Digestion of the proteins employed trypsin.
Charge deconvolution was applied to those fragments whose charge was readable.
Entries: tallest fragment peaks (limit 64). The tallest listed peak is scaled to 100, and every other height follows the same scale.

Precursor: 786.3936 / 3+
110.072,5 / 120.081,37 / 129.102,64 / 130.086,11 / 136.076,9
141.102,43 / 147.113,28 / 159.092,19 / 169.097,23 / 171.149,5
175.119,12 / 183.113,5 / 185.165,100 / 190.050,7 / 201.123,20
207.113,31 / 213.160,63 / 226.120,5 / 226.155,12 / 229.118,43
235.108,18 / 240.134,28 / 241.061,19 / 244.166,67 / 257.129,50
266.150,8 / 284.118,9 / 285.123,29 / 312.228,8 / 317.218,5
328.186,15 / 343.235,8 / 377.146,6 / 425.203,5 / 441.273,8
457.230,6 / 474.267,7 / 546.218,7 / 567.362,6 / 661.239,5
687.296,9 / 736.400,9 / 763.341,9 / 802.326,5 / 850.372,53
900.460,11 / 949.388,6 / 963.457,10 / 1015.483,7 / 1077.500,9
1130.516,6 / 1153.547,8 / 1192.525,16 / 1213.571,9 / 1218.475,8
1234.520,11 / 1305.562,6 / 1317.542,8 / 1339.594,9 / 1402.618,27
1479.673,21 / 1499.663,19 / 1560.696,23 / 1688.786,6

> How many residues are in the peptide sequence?
21 residues in total.

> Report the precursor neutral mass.
2356.159 Da = 3 × (m/z − 1.00728).

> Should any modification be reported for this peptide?
None.

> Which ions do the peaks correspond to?
147.113 = y1; 244.166 = y2; 343.235 = y3; 900.460 = y8; 1015.483 = y9; 1130.516 = y10; 1560.696 = y14; 1688.786 = y15; 213.160 = b2; 312.228 = b3; 441.273 = b4; 129.102 = y1-H2O; 130.086 = y1-NH3; 226.155 = y2-H2O; 185.165 = a2; 328.186 = VVE internal; 457.230 = VEVE internal; 546.218 = PADFD internal; 120.081 = immonium F; 159.092 = immonium W

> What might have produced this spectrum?
LVVEVEKPADFDDGGWQEVPK
How sure: 0.99

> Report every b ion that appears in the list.
b2, b3 and b4.